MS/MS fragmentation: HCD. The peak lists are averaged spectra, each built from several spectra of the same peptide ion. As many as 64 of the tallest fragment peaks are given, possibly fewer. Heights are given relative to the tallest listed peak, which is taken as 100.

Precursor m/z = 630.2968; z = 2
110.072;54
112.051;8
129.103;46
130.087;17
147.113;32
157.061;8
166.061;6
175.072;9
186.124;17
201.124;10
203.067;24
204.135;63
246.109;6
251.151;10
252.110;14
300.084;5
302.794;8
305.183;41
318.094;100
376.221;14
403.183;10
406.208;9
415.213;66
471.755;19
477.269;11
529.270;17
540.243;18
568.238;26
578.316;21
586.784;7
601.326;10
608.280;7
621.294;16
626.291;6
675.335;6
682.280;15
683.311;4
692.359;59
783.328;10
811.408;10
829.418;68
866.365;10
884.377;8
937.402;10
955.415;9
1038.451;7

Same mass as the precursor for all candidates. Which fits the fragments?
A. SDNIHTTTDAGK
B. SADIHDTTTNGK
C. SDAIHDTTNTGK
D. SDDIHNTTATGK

D - SDDIHNTTATGK.

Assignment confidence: high, 99%
Assigned peaks:
b3	318.094
y8	829.418
y8²⁺	415.213
y2	204.135
y7	692.359
imm H	110.072
y1-H2O	129.103
y3	305.183
y1	147.113
b5	568.238
b2	203.067
y6	578.316
y9²⁺	471.755
a5	540.243
y1-NH3	130.087
y2-H2O	186.124
y10²⁺	529.270
parent-H2O²⁺	621.294
b6	682.280
y4	376.221
internal HN	252.110
y5	477.269
y8-H2O	811.408
internal IH	251.151
b9-H2O	937.402
b8-H2O	866.365
b7	783.328
b9	955.415
a2	175.072
y8-H2O²⁺	406.208
b8	884.377
b10-H2O	1038.451
y11²⁺	586.784
y7-NH3	675.335
b3-H2O	300.084